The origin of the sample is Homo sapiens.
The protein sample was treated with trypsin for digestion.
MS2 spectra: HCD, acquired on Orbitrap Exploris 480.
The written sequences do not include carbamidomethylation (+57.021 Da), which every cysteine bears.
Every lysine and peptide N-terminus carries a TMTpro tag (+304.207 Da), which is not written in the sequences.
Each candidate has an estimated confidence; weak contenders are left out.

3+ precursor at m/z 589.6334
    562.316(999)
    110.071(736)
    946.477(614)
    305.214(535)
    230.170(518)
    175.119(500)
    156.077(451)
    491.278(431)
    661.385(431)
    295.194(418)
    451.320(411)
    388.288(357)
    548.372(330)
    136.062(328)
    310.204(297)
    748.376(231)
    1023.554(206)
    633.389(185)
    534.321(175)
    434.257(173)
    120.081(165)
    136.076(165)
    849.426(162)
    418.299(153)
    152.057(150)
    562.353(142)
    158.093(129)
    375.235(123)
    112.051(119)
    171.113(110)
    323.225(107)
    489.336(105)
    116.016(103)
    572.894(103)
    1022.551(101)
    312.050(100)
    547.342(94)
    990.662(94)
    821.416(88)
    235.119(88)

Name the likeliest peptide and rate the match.
GEAVCPTCNVVTR
Certainty: very strong

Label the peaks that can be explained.
y1-NH3 at 158.093; y1 at 175.119; tag ion at 305.214; y3 at 375.235; b2 at 491.278; a3 at 534.321; b3 at 562.316; a4 at 633.389; b4 at 661.385; y6 at 748.376; b5 at 821.416; y7 at 849.426; y8 at 946.477

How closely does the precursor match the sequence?
That is an error of +0.4 ppm, since the calculated m/z is 589.6331.

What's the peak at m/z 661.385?
m/z 661.385 is identified as b4, representing the first 4 residues (GEAV), charge 1+.

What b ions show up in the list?
b2, b3, b4 and b5.